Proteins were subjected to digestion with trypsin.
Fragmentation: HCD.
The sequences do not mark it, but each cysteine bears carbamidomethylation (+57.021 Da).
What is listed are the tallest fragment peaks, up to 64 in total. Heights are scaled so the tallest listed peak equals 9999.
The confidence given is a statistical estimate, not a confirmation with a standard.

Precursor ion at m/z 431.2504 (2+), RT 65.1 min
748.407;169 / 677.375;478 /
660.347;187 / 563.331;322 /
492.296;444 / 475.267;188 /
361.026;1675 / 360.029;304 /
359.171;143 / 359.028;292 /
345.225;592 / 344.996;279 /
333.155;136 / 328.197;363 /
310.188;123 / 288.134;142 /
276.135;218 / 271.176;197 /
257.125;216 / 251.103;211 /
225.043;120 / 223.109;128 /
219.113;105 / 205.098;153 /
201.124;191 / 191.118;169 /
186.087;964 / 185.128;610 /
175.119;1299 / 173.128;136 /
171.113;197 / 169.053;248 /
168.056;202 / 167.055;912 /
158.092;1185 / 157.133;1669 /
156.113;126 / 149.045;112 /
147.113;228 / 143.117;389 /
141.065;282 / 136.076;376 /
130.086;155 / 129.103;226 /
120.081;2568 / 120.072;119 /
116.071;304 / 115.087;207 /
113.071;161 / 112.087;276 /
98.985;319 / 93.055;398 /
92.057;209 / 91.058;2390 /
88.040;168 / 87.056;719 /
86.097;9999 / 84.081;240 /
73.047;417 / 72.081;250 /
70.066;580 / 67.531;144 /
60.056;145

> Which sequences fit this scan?
LANAFGLR
Match confidence: 99%
Alternatives: none

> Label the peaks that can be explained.
mz,ion
86.097,imm. L/I
87.056,imm. N
112.087,imm. R-17
120.081,imm. F
143.117,internal-GL-28
157.133,a2
158.092,y1-17
171.113,internal-GL
175.119,y1
185.128,b2
186.087,internal-AN
191.118,internal-AF-28
205.098,internal-FG
219.113,internal-AF
257.125,internal-ANA
271.176,a3
276.135,internal-AFG
328.197,y3-17
333.155,internal-NAF
345.225,y3
475.267,y4-17
492.296,y4
563.331,y5
660.347,y6-17
677.375,y6
748.407,y7

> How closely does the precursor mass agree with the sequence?
Compared with the calculated m/z (431.2507), the error amounts to -0.7 ppm.

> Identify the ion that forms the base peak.
The signal at m/z 86.097 is annotated imm. L/I: the immonium ion of leucine or isoleucine.

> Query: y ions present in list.
y1, y3, y4, y5, y6 and y7.